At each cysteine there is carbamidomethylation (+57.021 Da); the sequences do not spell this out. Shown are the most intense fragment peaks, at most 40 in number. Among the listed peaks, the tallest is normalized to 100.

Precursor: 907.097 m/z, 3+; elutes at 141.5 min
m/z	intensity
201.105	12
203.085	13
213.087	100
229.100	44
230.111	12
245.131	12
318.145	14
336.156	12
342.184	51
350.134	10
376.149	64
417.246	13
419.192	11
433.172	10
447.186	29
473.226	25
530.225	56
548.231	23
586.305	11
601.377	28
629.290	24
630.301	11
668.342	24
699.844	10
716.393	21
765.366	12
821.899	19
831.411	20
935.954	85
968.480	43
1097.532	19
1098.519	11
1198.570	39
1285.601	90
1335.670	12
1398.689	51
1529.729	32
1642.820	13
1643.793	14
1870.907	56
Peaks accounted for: y_3 = 417.246, y_6 = 716.393, y_8 = 968.480, y_9 = 1097.532, y_10 = 1198.570, y_11 = 1285.601, y_12 = 1398.689, y_12^2 = 699.844, y_13 = 1529.729, y_13^2 = 765.366, y_14 = 1642.820, y_16 = 1870.907, y_16^2 = 935.954, b_2 = 203.085, int MP-CO = 201.105, int PD = 213.087, int MP = 229.100, int ML = 245.131, int YAT-H2O = 318.145, int YAT = 336.156, int PML = 342.184, int DYA = 350.134, int PDY = 376.149, int PDYA = 447.186, int PMLM = 473.226, int PMLML = 586.305
Sequence: AMPDYATVPMLMLSTEHDDAILER
How sure: very high
Matched intensity: 76% | Organism: Cupriavidus metallidurans | Order not shown by the fragments: A1-M2, P3-V8, P9-M10, H17-D18, D19-I21, L22-R24

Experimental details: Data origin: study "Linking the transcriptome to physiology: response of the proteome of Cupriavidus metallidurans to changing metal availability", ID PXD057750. Sample organism: Cupriavidus metallidurans CH34. Sample details: medium: Tris-buffered mineral salt medium with sodium gluconate. Enzymatic digestion was performed using trypsin. Acquired on Orbitrap Exploris 480 with HCD.